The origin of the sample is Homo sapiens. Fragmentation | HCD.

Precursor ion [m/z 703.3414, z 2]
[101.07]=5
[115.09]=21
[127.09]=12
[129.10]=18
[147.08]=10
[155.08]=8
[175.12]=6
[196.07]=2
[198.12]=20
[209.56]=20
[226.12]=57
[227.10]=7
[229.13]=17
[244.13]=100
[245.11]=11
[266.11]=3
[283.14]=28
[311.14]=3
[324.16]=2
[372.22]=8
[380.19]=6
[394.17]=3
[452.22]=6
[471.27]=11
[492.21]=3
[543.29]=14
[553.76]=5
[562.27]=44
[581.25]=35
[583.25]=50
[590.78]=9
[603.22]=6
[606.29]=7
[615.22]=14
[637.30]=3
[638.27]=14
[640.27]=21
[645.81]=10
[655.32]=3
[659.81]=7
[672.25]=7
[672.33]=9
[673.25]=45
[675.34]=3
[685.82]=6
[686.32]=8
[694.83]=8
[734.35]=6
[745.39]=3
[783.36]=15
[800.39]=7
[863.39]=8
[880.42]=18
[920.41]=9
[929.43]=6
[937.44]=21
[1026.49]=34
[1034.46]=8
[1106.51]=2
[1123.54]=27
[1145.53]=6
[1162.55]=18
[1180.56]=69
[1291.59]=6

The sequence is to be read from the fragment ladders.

The precursor ion at m/z 703.3414 carries charge 2+, so its neutral mass is 1404.668 Da.

The y series is read from the C-terminus and starts from water plus a proton (19.018):
y1 147.08: +128.06 = Q
y2 244.13: +97.05 = P
y3 372.22: +128.09 = K
y5 543.29: +171.07 = tentatively G + N, order unknown
y6 672.33: +129.04 = E
y7 800.39: +128.06 = Q
y8 929.43: +129.04 = perhaps E
y9 1026.49: +97.06 = P
y10 1123.54: +97.05 = P
y11 1180.56: +57.02 = G
From the last y ion up to MH+: 225.12 = tentatively P + Q, order unknown

b series, read from the N-terminus, beginning at a proton (1.007):
b2 226.12: +225.11 = tentatively P + Q, order unknown
b3 283.14: +57.02 = G
b4 380.19: +97.05 = P
b6 606.29: +226.10 = tentatively E + P, order unknown
b7 734.35: +128.06 = Q
b8 863.39: +129.04 = E
b9 920.41: +57.02 = G
b10 1034.46: +114.05 = N
b11 1162.55: +128.09 = K
Last b ion to MH+ minus water: 225.11 = tentatively P + Q, order unknown

These singly charged ions give only part of the sequence: [gap 225.11]GPP[gap 129.04]QEGNKPQ.

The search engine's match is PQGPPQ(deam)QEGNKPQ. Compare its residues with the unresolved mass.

225.11 Da is PQ, whose residues add up to 225.111.
129.04 Da is Q(deam), whose residues add up to 129.043.
Calculated mass 1404.663 Da; observed 1404.668 Da.

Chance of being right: 0.99
Fragment assignments:
- 147.08: y1
- 244.13: y2
- 372.22: y3
- 543.29: y5
- 672.33: y6
- 800.39: y7
- 929.43: y8
- 1026.49: y9
- 1123.54: y10
- 562.27: y10++
- 1180.56: y11
- 590.78: y11++
- 226.12: b2
- 283.14: b3
- 380.19: b4
- 606.29: b6
- 734.35: b7
- 863.39: b8
- 920.41: b9
- 1034.46: b10
- 1162.55: b11
- 227.10: y2-NH3
- 783.36: y7-NH3
- 1106.51: y10-NH3
- 553.76: y10-NH3++
- 1291.59: y12-NH3
- 645.81: y12-H2O++
- 266.11: b3-NH3
- 1145.53: b11-NH3
- 198.12: a2
- 694.83: precursor-NH3++
- 127.09: internal GP-CO
- 155.08: internal GP
- 324.16: internal PPQ(deam)
- 452.22: internal PPQ(deam)Q
- 101.07: imm Q